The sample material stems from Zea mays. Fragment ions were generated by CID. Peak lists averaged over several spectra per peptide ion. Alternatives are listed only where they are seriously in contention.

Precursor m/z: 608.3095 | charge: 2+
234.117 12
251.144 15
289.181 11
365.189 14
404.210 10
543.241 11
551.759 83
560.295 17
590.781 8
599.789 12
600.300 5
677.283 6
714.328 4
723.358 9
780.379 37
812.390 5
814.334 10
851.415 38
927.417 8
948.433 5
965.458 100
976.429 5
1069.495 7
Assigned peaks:
b2 251.144
y3 289.181
b3 365.189
y4 404.210
y11-NH3^2 543.241
y11^2 551.759
y6 560.295
precursor-NH3^2 599.789
precursor-NH3^2 isotope 600.300
y7 723.358
y8 780.379
b8 812.390
y9 851.415
b9 927.417
y10-NH3 948.433
y10 965.458
b11 1069.495
Best match: IHNAGYGVDAAK
Assignment confidence: 0.99
Formula: C53H82N16O17; Cleavages seen: 9 of 11